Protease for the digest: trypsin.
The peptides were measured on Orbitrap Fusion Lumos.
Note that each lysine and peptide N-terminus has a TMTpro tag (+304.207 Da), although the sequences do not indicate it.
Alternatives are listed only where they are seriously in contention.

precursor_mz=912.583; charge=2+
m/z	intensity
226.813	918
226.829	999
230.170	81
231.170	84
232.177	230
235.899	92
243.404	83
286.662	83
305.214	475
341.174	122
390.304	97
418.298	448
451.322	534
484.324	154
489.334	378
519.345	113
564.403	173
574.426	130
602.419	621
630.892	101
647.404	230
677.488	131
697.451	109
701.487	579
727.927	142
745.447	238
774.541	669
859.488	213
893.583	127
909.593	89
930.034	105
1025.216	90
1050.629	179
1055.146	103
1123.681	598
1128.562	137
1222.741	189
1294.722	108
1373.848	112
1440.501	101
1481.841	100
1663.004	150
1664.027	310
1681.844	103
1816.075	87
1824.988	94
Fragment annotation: 451.32 -> y1, 564.40 -> y2, 677.49 -> y3, 774.54 -> y4, 1123.68 -> y7, 1222.74 -> y8, 418.30 -> b1, 489.33 -> b2, 602.42 -> b3, 701.49 -> b4, 1050.63 -> b7, 630.89 -> b9^2, 1373.85 -> b10, 390.30 -> a1, 574.43 -> a3, 305.21 -> tag ion
Matches: {"LAIVPDHPLLK": "99%"}
Modified residues: only the fixed ones | Chemical formula: C74[13C]14H148N16[15N]4O20 | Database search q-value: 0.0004 | Precursor neutral mass: 1823.151 Da | Order not fixed by the main ion series: P5-H7